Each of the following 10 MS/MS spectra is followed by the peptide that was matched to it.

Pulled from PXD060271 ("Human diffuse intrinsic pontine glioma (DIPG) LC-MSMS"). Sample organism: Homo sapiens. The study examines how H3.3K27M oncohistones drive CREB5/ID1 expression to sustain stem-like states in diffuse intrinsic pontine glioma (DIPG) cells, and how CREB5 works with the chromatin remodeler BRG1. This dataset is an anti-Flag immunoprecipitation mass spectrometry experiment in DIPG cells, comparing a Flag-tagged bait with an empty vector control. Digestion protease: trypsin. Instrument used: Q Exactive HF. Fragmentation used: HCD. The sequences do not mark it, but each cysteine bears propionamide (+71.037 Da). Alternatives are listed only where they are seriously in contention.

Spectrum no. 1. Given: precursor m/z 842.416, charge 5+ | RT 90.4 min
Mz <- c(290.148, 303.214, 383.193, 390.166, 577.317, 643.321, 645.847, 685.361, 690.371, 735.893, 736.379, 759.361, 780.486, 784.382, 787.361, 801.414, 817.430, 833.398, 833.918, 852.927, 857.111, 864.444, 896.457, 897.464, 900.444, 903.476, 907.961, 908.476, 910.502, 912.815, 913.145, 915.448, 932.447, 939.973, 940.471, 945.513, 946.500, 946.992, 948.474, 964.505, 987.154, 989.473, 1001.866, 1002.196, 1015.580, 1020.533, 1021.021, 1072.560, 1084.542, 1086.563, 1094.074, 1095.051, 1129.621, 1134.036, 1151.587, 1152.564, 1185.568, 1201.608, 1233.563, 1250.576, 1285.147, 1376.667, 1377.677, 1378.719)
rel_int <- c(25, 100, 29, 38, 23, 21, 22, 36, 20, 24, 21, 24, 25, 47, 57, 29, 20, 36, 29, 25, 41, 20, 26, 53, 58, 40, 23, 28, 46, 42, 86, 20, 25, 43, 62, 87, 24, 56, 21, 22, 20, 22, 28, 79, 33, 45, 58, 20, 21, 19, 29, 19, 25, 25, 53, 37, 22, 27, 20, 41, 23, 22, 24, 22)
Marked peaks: 303.214 -> y_2, 946.992 -> y_17++, 1151.587 -> y_20++, 1020.533 -> y_18++, 857.111 -> y_23+++, 1250.576 -> b_12, 903.476 -> y_16++, 390.166 -> int(PYE), 383.193 -> int(PAVD), 1094.074 -> y_19++, 932.447 -> b_9, 1285.147 -> y_23++, 577.317 -> y_10++, 989.473 -> b_10, 645.847 -> y_11++, 643.321 -> b_6-H2O, 1233.563 -> b_12-NH3
Call: LQSGQFGDVGFNPYEPAVDFFSGDVMIHPVTNRPADKR (highly likely, 90%)

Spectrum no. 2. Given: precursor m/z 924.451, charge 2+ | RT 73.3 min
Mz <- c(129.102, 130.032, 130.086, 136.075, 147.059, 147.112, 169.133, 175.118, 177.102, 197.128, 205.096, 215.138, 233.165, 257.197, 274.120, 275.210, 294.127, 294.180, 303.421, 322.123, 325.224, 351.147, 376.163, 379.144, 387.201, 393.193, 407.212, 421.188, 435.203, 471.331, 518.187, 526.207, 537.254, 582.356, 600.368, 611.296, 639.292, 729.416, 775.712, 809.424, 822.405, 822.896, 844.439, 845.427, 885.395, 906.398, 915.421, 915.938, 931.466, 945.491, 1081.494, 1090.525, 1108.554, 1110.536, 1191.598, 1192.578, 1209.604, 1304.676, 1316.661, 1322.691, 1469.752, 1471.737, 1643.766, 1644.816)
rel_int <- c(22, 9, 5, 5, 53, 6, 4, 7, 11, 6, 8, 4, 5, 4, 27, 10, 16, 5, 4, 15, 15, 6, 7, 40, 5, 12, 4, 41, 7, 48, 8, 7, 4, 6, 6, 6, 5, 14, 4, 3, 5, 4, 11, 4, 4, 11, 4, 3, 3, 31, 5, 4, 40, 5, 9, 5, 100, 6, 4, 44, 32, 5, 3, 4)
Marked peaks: 1209.604 -> y_10, 471.331 -> y_4, 1322.691 -> y_11, 1108.554 -> y_9, 379.144 -> b_3, 1469.752 -> y_12, 945.491 -> y_8, 129.102 -> y_1-H2O, 294.127 -> int(FC-CO), 322.123 -> int(FC), 325.224 -> int(PVK), 729.416 -> y_6, 844.439 -> y_7, 177.102 -> a_2, 275.210 -> y_2, 1191.598 -> y_10-H2O, 205.096 -> b_2, 526.207 -> b_4, 600.368 -> y_5, 582.356 -> y_5-H2O, 1304.676 -> y_11-H2O, 351.147 -> a_3, 147.112 -> y_1, 197.128 -> int(PV), 822.405 -> y_13++, 136.075 -> imm. Y, 130.086 -> y_1-NH3, 639.292 -> b_5, 1192.578 -> y_10-NH3, 885.395 -> b_7-H2O, 1090.525 -> y_9-H2O, 169.133 -> int(PV-CO), 257.197 -> y_2-H2O, 215.138 -> int(IT), 1643.766 -> y_13, 915.938 -> parent-NH3++
Call: GFCFITYTDEEPVKK (almost certain, 99%)

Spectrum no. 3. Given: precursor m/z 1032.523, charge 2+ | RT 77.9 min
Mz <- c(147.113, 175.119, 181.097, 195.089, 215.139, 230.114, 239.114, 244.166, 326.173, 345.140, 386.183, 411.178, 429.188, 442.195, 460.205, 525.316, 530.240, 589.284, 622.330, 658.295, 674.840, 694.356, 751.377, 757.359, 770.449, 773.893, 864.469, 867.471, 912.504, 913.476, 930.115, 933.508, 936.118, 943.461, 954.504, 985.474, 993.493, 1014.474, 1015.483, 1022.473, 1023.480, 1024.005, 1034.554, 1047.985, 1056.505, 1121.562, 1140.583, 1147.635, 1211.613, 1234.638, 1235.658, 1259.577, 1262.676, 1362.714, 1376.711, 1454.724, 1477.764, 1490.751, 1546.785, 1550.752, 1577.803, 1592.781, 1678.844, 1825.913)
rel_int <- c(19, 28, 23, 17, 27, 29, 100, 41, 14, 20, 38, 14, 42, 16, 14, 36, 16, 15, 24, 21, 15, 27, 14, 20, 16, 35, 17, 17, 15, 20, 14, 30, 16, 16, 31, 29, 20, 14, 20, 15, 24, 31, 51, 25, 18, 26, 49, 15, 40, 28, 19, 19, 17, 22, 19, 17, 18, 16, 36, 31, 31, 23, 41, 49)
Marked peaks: 239.114 -> b_2, 1825.913 -> y_15, 1678.844 -> y_14, 386.183 -> b_3, 1577.803 -> y_13, 1024.005 -> parent-NH3++, 1234.638 -> y_10, 175.119 -> y_1, 1121.562 -> y_9, 622.330 -> y_5, 1362.714 -> y_11, 757.359 -> b_13++, 993.493 -> y_8, 864.469 -> y_7, 1490.751 -> y_12, 943.461 -> b_8, 751.377 -> y_6
Call: THFTSQQLQELEATFQR (highly likely, 90%)

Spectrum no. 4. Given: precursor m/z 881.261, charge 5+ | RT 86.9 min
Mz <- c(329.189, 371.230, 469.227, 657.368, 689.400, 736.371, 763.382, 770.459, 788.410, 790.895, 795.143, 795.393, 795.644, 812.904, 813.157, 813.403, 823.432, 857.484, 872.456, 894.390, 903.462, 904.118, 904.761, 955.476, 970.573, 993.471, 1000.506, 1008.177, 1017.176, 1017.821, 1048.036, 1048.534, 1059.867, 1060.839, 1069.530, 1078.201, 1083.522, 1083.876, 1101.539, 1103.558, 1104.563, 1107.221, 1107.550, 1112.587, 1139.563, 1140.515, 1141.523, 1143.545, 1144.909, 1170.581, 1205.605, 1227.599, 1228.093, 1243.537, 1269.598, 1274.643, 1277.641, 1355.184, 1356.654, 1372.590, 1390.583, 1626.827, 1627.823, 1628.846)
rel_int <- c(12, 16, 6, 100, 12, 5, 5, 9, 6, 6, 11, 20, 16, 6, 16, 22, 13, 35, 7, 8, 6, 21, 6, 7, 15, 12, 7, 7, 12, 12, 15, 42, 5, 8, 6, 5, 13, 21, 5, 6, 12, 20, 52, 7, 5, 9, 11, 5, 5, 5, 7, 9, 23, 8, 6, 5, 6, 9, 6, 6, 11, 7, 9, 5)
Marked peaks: 657.368 -> y_6, 1107.550 -> b_30+++ isotope, 857.484 -> y_8, 1107.221 -> b_30+++, 970.573 -> y_9, 1083.522 -> b_29+++, 1017.176 -> b_27+++, 329.189 -> y_6++, 770.459 -> y_7, 1355.184 -> b_24++, 1269.598 -> b_11, 1059.867 -> b_28+++, 1144.909 -> b_31+++, 1143.545 -> b_20-NH3++
Call: EAWEEKPINTALSAEHRPENLHGVPGWQAALLSLPGITNR (highly likely, 90%)

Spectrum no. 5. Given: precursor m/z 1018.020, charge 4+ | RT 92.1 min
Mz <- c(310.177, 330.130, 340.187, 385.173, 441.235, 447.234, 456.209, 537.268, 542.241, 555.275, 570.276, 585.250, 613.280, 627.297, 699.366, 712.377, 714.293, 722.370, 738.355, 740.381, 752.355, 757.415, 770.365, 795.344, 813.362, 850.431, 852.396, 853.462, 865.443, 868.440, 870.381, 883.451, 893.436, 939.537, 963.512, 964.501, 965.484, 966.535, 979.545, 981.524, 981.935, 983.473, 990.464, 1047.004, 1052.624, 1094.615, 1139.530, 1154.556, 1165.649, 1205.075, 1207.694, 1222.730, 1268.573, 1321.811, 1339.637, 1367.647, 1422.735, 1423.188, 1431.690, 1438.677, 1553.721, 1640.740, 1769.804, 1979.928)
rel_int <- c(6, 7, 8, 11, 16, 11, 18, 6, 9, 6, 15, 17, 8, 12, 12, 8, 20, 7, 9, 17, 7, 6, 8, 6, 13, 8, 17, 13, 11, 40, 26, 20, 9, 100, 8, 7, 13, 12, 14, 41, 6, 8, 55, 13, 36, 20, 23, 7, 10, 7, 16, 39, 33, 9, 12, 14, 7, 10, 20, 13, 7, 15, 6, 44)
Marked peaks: 990.464 -> y_16++, 1979.928 -> y_16, 1268.573 -> y_9, 1139.530 -> y_8, 1094.615 -> b_10, 1431.690 -> y_25++, 852.396 -> y_6, 1207.694 -> b_11, 441.235 -> int(PTLE), 1640.740 -> y_13, 570.276 -> y_8++, 1367.647 -> y_10, 853.462 -> b_8, 965.484 -> y_7, 1047.004 -> y_17++, 1438.677 -> y_11, 1339.637 -> y_23++, 627.297 -> int(PTLEEG), 966.535 -> b_9, 447.234 -> y_3, 1423.188 -> y_25-NH3++, 738.355 -> y_5, 893.436 -> y_23+++, 340.187 -> int(PLE), 613.280 -> int(PLESDA), 1205.075 -> y_20++, 1553.721 -> y_12, 1154.556 -> y_19++, 981.935 -> y_16-NH3++, 555.275 -> int(PSPTAT), 1769.804 -> y_14, 310.177 -> y_2
Call: IIPTLEEGLQLPSPTATSQLPLESDAVECLNYQHYK (almost certain, 99%)

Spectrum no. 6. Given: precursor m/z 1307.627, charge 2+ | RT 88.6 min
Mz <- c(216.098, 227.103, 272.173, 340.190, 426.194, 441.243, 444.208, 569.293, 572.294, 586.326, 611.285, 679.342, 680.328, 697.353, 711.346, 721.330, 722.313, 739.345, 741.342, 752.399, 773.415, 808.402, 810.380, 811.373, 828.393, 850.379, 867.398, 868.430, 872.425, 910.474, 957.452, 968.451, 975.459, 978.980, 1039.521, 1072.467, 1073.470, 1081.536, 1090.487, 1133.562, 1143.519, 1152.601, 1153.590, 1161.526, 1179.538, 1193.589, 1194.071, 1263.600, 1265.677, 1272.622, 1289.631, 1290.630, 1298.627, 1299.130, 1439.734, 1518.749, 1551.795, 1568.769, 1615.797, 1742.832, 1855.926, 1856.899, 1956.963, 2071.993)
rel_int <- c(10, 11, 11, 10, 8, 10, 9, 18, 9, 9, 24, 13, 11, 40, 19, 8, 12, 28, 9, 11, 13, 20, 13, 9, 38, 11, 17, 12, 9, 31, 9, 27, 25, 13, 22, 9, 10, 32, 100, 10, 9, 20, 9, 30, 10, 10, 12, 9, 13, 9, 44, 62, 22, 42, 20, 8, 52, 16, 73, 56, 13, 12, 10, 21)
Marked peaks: 1742.832 -> y_13, 1299.130 -> parent-NH3++, 910.474 -> y_7, 1298.627 -> parent-H2O++, 1039.521 -> y_8, 2071.993 -> y_16, 1152.601 -> y_9, 1439.734 -> y_11, 1568.769 -> y_12, 978.980 -> y_15++, 1855.926 -> y_14, 773.415 -> y_6, 1265.677 -> y_10, 1193.589 -> y_19++, 1956.963 -> y_15, 741.342 -> b_7-H2O, 872.425 -> b_8, 444.208 -> b_4, 426.194 -> b_4-H2O
Call: EVSQVDTICECLLEHEEQVLR (almost certain, 99%)

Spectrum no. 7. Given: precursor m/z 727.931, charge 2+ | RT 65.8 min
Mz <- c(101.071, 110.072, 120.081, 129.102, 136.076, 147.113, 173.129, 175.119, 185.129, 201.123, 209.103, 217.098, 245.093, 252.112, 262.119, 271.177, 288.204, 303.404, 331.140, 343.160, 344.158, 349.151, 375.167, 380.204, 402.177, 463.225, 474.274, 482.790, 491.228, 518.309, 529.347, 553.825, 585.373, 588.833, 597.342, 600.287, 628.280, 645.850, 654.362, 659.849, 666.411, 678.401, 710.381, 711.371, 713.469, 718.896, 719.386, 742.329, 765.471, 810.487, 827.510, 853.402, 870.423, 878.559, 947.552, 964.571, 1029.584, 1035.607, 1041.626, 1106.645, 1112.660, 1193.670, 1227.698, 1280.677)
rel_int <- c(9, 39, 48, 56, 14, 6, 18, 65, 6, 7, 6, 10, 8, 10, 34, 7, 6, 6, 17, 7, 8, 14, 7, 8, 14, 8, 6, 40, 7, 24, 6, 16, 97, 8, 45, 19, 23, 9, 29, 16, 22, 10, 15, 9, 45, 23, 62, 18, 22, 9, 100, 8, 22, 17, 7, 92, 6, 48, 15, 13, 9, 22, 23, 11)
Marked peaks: 175.119 -> y_1, 110.072 -> imm. H, 1227.698 -> y_10, 765.471 -> y_6, 666.411 -> y_5, 878.559 -> y_7, 1041.626 -> y_8, 136.076 -> imm. Y, 678.401 -> y_11++, 1112.660 -> y_9, 101.071 -> imm. Q, 529.347 -> y_4
Call: VKDAYLVHLIQR (almost certain, 98%)

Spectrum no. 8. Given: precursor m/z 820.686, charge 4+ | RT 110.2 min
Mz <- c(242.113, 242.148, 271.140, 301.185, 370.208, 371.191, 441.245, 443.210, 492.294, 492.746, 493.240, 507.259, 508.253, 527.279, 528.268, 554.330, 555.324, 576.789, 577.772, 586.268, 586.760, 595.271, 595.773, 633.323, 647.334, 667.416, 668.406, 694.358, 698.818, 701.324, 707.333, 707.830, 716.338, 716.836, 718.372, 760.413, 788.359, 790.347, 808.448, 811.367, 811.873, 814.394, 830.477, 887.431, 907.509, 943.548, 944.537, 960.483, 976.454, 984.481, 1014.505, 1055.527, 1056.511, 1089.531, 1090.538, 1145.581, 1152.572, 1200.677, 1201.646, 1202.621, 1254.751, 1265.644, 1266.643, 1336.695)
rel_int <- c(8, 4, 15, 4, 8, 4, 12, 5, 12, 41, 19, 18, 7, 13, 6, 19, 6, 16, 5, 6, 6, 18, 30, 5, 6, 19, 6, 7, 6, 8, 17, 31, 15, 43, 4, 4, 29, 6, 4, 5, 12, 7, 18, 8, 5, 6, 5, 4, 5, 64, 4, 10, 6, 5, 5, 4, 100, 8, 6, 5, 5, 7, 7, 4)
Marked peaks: 1152.572 -> y_11, 984.481 -> y_9, 492.746 -> y_9++, 788.359 -> y_7, 554.330 -> b_6, 667.416 -> b_7, 830.477 -> b_8, 576.789 -> y_11++, 271.140 -> b_3, 527.279 -> y_5, 441.245 -> b_5, 1055.527 -> y_10, 701.324 -> y_6, 370.208 -> b_4, 887.431 -> y_8, 1200.677 -> b_11, 1266.643 -> y_12 isotope, 1265.644 -> y_12, 943.548 -> b_9, 528.268 -> y_10++, 633.323 -> y_12++, 301.185 -> y_3, 371.191 -> int(LQE), 242.148 -> int(LQ), 1336.695 -> y_13
Call: AAQVALLYLQELAEELSTALPAPVSCPEGPK (almost certain, 99%)

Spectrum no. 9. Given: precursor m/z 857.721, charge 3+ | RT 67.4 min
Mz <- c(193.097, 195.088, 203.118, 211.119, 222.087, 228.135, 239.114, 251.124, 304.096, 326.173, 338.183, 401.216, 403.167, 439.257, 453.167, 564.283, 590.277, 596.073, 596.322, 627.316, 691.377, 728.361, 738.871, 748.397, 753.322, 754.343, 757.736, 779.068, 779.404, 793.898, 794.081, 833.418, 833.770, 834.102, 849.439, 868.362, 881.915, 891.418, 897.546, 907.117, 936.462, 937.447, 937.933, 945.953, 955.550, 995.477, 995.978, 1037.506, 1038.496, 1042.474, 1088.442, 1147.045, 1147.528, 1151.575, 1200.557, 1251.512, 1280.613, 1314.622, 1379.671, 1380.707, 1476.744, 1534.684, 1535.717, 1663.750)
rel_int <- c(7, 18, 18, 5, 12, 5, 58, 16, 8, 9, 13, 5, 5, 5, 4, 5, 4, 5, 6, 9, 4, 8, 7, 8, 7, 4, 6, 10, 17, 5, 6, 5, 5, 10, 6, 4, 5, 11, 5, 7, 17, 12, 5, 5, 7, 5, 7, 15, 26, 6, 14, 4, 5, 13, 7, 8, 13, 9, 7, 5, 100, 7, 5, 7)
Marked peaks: 936.462 -> y_9, 251.124 -> a_2, 1037.506 -> y_10, 1314.622 -> y_12, 748.397 -> y_7, 1534.684 -> y_14, 995.978 -> y_18++ isotope, 1200.557 -> y_11, 1663.750 -> y_15, 881.915 -> y_16++, 945.953 -> y_17++, 995.477 -> y_18++, 453.167 -> b_3, 691.377 -> y_6
Call: FMCEVQVEGYNYTGMGNSTNKK (almost certain, 99%)

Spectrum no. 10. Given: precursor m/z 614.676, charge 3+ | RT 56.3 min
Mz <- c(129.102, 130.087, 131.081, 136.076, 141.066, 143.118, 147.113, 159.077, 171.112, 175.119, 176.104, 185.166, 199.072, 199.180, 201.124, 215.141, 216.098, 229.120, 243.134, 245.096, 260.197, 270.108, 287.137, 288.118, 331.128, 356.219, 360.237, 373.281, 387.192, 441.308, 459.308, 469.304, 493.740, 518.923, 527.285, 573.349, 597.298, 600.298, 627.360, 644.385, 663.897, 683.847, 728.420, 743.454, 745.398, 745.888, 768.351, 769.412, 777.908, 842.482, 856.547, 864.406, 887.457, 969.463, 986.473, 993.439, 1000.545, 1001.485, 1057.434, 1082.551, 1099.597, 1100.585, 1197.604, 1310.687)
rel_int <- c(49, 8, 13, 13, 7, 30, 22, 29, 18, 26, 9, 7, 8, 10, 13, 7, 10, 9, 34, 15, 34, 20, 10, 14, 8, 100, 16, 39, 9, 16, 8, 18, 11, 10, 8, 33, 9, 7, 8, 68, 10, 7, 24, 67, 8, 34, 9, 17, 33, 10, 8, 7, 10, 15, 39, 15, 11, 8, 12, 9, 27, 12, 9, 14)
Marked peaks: 644.385 -> y_6, 743.454 -> y_7, 986.473 -> b_9, 573.349 -> y_5, 159.077 -> b_2, 175.119 -> y_1, 728.420 -> y_13++, 270.108 -> b_3-H2O, 360.237 -> y_3, 969.463 -> b_9-NH3, 288.118 -> b_3, 131.081 -> a_2, 493.740 -> b_9++, 663.897 -> y_12++, 842.482 -> y_15++, 387.192 -> b_4, 1082.551 -> b_10-NH3, 597.298 -> b_6-H2O, 627.360 -> y_6-NH3, 459.308 -> y_4, 856.547 -> y_8, 141.066 -> b_2-H2O, 683.847 -> b_13-NH3++
Call: ASEVEVKNEIVANVGKR (almost certain, 99%)